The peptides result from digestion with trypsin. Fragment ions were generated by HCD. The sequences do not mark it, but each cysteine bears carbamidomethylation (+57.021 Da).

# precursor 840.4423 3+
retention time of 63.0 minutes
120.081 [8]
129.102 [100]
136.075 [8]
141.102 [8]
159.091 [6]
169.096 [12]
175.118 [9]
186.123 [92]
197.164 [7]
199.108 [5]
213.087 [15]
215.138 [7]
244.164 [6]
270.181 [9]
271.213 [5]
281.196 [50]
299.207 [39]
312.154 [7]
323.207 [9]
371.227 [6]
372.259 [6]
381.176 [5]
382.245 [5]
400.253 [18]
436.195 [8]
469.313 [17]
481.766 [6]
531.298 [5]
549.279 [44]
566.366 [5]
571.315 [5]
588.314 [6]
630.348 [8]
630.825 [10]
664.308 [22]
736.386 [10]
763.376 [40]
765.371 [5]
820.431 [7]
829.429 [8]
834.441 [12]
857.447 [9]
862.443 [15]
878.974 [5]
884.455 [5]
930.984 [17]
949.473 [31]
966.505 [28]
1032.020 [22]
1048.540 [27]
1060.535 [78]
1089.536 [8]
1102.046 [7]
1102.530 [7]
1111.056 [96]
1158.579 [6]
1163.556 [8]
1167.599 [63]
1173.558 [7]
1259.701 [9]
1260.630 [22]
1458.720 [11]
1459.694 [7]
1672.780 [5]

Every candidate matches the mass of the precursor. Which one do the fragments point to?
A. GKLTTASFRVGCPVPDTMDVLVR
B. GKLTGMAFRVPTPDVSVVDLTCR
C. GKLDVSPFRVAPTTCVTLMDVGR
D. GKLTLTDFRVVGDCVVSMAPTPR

Choice B (GKLTGMAFRVPTPDVSVVDLTCR).

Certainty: high
Annotation: imm. F = 120.08, b3-H2O^2 = 141.10, b2-NH3 = 169.10, y1 = 175.12, b2 = 186.12, int. PT = 199.11, int. PD = 213.09, int. LT = 215.14, a3 = 271.21, b3-H2O = 281.20, b3 = 299.21, int. PDV = 312.15, a4 = 372.26, b4-H2O = 382.25, b4 = 400.25, y3 = 436.20, b9^2 = 481.77, b10^2 = 531.30, y4 = 549.28, b11-NH3^2 = 571.32, b6 = 588.31, b12^2 = 630.35, y5 = 664.31, b14^2 = 736.39, y6 = 763.38, b16-H2O^2 = 820.43, b16^2 = 829.43, p-H2O^3 = 834.44, y15^2 = 857.45, y7 = 862.44, b17^2 = 878.97, y16^2 = 930.98, y8 = 949.47, y17^2 = 966.51, y18^2 = 1032.02, y9 = 1048.54, y19^2 = 1060.54, y20-H2O^2 = 1102.05, y20-NH3^2 = 1102.53, y20^2 = 1111.06, y21-H2O^2 = 1158.58, y10 = 1163.56, y21^2 = 1167.60, b12 = 1259.70, y11 = 1260.63, y13 = 1458.72